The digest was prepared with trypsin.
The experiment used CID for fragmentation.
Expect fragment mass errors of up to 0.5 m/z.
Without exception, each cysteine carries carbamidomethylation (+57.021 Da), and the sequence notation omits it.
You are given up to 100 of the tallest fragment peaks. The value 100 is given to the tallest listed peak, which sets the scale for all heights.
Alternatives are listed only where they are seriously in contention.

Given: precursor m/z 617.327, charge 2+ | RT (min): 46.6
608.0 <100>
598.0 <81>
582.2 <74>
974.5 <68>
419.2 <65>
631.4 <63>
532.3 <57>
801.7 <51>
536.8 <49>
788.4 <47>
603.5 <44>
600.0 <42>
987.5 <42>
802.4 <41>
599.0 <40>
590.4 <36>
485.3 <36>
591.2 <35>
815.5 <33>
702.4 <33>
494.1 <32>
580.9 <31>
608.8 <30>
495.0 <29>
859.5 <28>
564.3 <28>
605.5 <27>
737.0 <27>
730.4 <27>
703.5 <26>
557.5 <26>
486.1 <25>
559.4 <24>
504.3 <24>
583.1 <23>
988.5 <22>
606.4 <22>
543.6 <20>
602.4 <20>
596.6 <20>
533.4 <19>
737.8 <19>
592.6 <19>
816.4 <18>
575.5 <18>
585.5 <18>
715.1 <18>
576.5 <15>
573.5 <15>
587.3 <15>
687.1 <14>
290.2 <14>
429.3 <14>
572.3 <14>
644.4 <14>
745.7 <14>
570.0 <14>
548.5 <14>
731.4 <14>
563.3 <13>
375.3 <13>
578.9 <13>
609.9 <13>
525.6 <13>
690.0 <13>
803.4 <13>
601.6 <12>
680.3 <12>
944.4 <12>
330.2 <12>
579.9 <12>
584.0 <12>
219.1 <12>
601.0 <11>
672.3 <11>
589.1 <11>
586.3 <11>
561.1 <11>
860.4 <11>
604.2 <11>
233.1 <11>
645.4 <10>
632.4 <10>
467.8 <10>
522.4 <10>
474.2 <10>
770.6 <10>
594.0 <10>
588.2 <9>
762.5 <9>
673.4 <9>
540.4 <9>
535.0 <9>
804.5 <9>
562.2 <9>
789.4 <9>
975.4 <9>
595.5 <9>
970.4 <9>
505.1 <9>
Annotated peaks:
290.2 → y2+
419.2 → y3+
532.3 → y4+
631.4 → y5+
730.4 → y6+
859.5 → y7+
987.5 → y8+
375.3 → b3+
504.3 → b4+
603.5 → b5+
702.4 → b6+
815.5 → b7+
505.1 → b4+ isotope
533.4 → y4+ isotope
632.4 → y5+ isotope
731.4 → y6+ isotope
816.4 → b7+ isotope
860.4 → y7+ isotope
988.5 → y8+ isotope
Best match: FVQEVVLEDR (prob. 99%)
PTMs: none
Theoretical neutral mass: 1232.6401 Da
Observed mass: 1232.639 Da